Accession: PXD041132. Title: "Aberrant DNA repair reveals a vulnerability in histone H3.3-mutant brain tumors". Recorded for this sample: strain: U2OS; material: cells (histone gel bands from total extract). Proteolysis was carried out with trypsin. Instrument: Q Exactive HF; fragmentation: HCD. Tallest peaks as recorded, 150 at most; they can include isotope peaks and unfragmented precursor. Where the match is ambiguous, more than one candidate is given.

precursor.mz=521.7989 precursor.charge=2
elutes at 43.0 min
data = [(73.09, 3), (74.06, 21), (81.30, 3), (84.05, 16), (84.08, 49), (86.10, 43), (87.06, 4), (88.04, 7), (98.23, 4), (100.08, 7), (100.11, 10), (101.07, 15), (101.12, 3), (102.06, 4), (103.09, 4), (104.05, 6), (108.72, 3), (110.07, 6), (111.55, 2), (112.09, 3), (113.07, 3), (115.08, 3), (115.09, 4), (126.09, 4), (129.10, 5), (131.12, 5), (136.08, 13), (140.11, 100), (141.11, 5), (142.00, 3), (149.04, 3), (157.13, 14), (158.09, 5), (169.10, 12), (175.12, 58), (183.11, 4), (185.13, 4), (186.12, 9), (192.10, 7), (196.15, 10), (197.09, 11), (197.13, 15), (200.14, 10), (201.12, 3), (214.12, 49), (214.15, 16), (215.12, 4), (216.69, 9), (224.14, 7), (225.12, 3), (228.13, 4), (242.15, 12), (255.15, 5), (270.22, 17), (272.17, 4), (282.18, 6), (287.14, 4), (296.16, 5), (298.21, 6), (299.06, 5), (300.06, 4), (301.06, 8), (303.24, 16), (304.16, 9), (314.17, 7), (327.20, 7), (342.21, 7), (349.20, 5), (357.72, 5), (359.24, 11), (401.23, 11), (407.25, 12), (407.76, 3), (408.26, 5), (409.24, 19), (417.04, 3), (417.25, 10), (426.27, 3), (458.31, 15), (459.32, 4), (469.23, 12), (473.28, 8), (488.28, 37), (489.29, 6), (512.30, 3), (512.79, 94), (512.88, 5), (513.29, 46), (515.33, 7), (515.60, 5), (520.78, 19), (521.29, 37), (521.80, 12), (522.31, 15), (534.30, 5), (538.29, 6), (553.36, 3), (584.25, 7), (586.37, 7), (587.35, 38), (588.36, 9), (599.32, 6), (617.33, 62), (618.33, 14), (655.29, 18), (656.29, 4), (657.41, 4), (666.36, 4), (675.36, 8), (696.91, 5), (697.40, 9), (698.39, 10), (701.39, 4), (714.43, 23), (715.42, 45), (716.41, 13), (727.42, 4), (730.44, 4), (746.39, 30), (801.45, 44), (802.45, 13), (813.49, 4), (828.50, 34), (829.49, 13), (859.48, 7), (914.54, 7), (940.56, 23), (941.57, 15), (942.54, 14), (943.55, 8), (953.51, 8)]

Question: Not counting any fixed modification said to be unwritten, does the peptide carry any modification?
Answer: Yes, the following: propionylation on K3.

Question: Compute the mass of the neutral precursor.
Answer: Taking the proton mass 1.00728 off the m/z and then multiplying by 2 gives 1041.583 Da.

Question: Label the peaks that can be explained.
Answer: [(84.05, "imm(E-H2O)"), (86.10, "imm(L/I)"), (101.07, "a1"), (102.06, "imm(E)"), (112.09, "imm(R-NH3)"), (158.09, "y1-NH3"), (175.12, "y1"), (214.15, "a2"), (224.14, "b2-H2O"), (225.12, "b2-NH3"), (242.15, "b2"), (287.14, "y2-NH3"), (296.16, "internal EAL-H2O"), (304.16, "y2"), (314.17, "internal EAL"), (401.23, "y6 2+"), (408.26, "b3-H2O"), (409.24, "b3-NH3"), (417.25, "y3"), (426.27, "b3"), (488.28, "y4"), (489.29, "y4 isotope"), (512.79, "prec-H2O 2+"), (513.29, "prec-H2O 2+ isotope"), (521.80, "prec 2+"), (538.29, "b4-NH3"), (599.32, "y5-H2O"), (617.33, "y5"), (618.33, "y5 isotope"), (801.45, "y6"), (802.45, "y6 isotope"), (914.54, "y7")]

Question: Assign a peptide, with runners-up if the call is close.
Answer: QLK(prop)EALER, probability 0.90